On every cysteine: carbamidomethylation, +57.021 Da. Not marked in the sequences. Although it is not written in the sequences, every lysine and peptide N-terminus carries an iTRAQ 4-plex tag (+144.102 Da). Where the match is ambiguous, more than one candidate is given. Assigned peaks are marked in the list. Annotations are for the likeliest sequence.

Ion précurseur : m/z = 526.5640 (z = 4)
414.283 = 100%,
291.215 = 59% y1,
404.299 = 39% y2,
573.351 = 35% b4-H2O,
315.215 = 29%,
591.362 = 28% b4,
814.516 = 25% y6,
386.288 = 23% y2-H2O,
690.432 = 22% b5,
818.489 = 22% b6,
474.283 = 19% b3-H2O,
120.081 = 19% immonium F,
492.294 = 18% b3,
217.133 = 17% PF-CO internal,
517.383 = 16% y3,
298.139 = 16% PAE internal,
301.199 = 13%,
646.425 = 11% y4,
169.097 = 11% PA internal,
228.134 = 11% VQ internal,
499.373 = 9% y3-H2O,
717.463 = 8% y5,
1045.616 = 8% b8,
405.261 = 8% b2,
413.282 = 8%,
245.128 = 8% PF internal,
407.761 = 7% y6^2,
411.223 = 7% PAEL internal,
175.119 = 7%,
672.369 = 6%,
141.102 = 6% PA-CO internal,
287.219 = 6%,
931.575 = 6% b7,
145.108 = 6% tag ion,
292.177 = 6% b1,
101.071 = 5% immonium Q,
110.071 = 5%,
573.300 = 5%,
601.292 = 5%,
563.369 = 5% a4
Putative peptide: FLSVVQLNPFPAELIK
How sure: 99%
Modifications: only the fixed ones
Chemical formula: C96[13C]6H163N21[15N]2O24
Calculated monoisotopic mass: 2102.2383 Da
Precursor error: -5.4 ppm
Intensity explained: 72%
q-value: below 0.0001
From protein: Prominin-2 (Prom2, Q3UUY6)
Residues: 70-85
Organism: Mus musculus
Measured neutral mass: 2102.227 Da
Stretches of unproven order: P9-F10

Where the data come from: Sampled organism(s): Mus musculus. Sample details: material: sperm; itraq mix: Cmtm4 knockout and wild type. Digestion: trypsin. Mass spectrometer used: Q Exactive.